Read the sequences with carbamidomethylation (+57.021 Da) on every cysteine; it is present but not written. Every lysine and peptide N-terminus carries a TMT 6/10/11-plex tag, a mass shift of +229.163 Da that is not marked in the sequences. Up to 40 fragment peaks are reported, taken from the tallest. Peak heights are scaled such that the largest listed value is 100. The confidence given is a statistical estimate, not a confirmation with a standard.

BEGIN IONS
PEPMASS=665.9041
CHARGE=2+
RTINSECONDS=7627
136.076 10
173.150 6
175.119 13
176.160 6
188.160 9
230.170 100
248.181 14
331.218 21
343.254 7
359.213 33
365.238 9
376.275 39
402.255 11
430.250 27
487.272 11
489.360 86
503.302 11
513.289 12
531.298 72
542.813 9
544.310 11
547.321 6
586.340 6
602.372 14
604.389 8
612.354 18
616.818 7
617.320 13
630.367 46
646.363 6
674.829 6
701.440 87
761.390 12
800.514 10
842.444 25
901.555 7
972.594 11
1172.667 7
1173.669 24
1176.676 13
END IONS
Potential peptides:
1) EATVPDLK	almost certain, 99%
Calculated monoisotopic mass: 1329.7910 Da
Precursor mass error: +2.0 ppm
Bond coverage: 7 of 7
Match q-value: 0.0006
From protein: Iodotyrosine deiodinase 1 (IYD, Q6PHW0)
Protein positions: 271-278
Organism: Homo sapiens
Precursor neutral mass: 1329.794 Da
Residues the ladder does not order: none
Peak labels:
230.170 cleaved tag
331.218 a1
359.213 b1
376.275 y1
402.255 a2
430.250 b2
489.360 y2
503.302 a3
513.289 b3-H2O
531.298 b3
602.372 a4
604.389 y3
612.354 b4-H2O
630.367 b4
701.440 y4
800.514 y5
842.444 b6
901.555 y6
972.594 y7

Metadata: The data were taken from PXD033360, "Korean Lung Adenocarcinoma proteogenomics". Material from Homo sapiens was analysed. Sample details: material: lung tissue; clinical group: never-smoker lung adenocarcinoma without EGFR or ALK alteration; extract: tryptic peptides, high-pH reversed-phase fraction, global proteome; fraction: 9. The proteins had been digested by trypsin. These are HCD spectra acquired on Q Exactive.